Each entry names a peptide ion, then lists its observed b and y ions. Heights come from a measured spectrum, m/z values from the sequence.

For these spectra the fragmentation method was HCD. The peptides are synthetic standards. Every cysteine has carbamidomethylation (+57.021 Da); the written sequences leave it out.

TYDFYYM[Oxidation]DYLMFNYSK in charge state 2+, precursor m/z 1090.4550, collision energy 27
234.145 16 = y2 / 265.118 19 = b2 /
380.145 88 = b3 / 397.208 16 = y3 /
527.214 24 = b4 / 658.320 69 = y5 /
789.360 35 = y6 / 902.444 26 = y7 /
1180.534 29 = y9 / 1327.570 34 = y10 /
1490.633 100 = y11 / 1653.696 31 = y12

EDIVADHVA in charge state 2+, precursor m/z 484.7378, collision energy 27
189.123 1 = y2 / 245.077 41 = b2 /
306.161 8 = y6(2+) / 326.182 11 = y3 /
358.161 18 = b3 / 362.703 4 = y7(2+) /
390.680 1 = b7(2+) / 440.214 2 = b8(2+) /
441.209 18 = y4 / 457.229 1 = b4 /
512.246 100 = y5 / 611.315 71 = y6 /
724.399 19 = y7 / 780.352 2 = b7 /
839.426 5 = y8

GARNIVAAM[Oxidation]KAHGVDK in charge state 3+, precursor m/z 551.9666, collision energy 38
147.113 93 = y1 / 262.140 68 = y2 /
285.167 12 = b3 / 377.714 19 = y7(2+) /
399.210 39 = b4 / 418.230 58 = y4 /
512.294 100 = b5 / 550.306 13 = b11(2+) /
555.289 52 = y5 / 611.362 63 = b6 /
626.326 60 = y6 / 682.399 74 = b7 /
753.437 63 = b8 / 754.421 55 = y7 /
900.472 16 = b9

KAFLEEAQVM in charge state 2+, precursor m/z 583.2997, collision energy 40
150.058 100 = y1 / 200.139 9 = b2 /
249.127 35 = y2 / 295.171 2 = b5(2+) /
347.208 15 = b3 / 359.692 4 = b6(2+) /
377.185 1 = y3 / 395.211 2 = b7(2+) /
459.240 1 = b8(2+) / 460.292 20 = b4 /
589.334 25 = b5 / 718.377 45 = b6 /
789.414 28 = b7 / 917.473 20 = b8 /
1016.541 1 = b9